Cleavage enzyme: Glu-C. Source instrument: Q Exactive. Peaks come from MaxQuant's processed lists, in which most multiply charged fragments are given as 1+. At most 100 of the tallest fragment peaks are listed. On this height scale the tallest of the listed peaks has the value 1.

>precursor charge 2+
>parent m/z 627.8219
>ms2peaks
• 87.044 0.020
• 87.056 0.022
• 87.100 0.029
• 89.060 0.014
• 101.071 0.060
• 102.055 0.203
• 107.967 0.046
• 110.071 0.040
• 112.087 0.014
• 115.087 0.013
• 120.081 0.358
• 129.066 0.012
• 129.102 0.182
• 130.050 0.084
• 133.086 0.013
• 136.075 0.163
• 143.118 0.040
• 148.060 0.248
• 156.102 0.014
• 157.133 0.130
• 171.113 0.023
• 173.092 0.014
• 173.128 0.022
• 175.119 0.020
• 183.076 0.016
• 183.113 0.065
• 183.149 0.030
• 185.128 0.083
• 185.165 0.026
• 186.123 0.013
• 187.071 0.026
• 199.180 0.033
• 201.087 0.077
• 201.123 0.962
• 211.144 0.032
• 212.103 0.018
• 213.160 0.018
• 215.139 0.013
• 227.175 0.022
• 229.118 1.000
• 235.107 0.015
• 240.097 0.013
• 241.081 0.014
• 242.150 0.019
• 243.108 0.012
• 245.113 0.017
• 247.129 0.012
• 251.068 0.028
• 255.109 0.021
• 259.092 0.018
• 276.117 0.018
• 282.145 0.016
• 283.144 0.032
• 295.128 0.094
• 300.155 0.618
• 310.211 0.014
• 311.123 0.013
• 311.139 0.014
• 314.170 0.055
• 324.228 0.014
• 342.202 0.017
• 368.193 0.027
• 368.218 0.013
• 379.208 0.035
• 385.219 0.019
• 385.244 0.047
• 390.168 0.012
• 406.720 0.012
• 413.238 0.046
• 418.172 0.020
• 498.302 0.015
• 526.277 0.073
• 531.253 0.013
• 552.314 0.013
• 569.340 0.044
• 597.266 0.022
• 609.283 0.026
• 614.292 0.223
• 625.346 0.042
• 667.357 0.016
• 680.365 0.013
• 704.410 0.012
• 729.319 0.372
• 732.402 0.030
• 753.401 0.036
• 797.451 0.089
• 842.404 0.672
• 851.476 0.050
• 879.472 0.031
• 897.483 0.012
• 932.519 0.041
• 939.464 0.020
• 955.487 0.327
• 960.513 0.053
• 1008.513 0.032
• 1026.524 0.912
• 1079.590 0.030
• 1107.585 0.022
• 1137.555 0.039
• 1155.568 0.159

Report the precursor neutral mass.
1253.629 Da, the result of (m/z minus 1.00728) times 2.

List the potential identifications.
VEALLDRYFE, 99%

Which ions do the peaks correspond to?
b2 at 229.118, a2 at 201.123, y8 at 1026.524, y6 at 842.404, b3 at 300.155, y5 at 729.319, imm F at 120.081, y7 at 955.487, y1 at 148.060, y4 at 614.292, imm E at 102.055, imm Y at 136.075, y9 at 1155.568, internal AL-CO at 157.133, y2 at 295.128, b7 at 797.451, y1-H2O at 130.050, internal AL at 185.128, internal EA at 201.087, internal EAL at 314.170, b8 at 960.513, a4 at 385.244, b4 at 413.238, a8 at 932.519, y9-H2O at 1137.555, internal LL-CO at 199.180, internal YF-CO at 283.144, y8-H2O at 1008.513, a9 at 1079.590, b9 at 1107.585, internal LL at 227.175, y4-NH3 at 597.266, internal LDR at 385.219, internal LLD at 342.202, internal EA-H2O at 183.076, b3-H2O at 282.145, internal LLDR at 498.302, imm R-NH3 at 112.087, internal EA-CO at 173.092, internal YF at 311.139

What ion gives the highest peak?
For m/z 229.118, the assignment is b2: the first 2 residues (VE), charge 1+.